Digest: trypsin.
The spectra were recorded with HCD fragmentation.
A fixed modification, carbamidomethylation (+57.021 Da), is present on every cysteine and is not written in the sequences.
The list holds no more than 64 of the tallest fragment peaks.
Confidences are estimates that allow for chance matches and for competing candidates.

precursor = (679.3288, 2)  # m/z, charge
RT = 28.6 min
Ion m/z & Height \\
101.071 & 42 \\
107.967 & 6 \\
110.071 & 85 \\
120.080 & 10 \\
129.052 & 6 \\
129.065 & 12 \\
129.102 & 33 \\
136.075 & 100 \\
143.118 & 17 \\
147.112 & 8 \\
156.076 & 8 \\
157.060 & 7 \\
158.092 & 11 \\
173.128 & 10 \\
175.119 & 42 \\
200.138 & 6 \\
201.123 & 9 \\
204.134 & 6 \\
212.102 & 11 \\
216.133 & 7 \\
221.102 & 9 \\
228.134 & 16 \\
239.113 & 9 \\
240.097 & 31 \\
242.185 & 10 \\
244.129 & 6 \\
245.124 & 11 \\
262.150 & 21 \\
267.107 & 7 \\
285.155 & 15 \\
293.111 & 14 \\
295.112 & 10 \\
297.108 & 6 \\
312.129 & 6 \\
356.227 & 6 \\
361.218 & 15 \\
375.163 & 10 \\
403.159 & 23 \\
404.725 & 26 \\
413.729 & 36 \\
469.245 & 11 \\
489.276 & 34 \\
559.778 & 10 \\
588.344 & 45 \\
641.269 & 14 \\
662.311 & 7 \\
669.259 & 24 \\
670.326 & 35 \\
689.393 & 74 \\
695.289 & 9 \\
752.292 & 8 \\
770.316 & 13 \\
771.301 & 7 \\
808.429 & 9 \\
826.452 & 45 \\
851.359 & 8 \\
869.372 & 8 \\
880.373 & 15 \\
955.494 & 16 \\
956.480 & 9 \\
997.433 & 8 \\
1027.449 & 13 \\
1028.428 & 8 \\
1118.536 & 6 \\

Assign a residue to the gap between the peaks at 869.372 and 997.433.
The step is 128.061; glutamine (Q) has residue mass 128.059 and matches it.

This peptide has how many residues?
11 residues in total.

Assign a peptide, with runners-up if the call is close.
[-17.0265]-QQYEHTVQVSR 99%

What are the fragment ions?
- imm Q, 101.071
- imm H, 110.071
- imm Y, 136.075
- y1-NH3, 158.092
- int TV-CO, 173.128
- y1, 175.119
- int VQ-CO, 200.138
- int TV, 201.123
- a2, 212.102
- int HT-H2O, 221.102
- int VQ, 228.134
- int HT, 239.113
- b2, 240.097
- y2-NH3, 245.124
- y2, 262.150
- int EH, 267.107
- int YE, 293.111
- y3, 361.218
- a3, 375.163
- b3, 403.159
- y7-H2O^2+, 404.725
- y7^2+, 413.729
- y8-H2O^2+, 469.245
- y4, 489.276
- y9^2+, 559.778
- y5, 588.344
- a5, 641.269
- b5, 669.259
- prec-H2O^2+, 670.326
- y6, 689.393
- b6-H2O, 752.292
- y7, 826.452
- b7-H2O, 851.359
- b7, 869.372
- y8, 955.494
- b8, 997.433

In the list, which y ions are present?
y1, y2, y3, y4, y5, y6, y7, y8 and y9.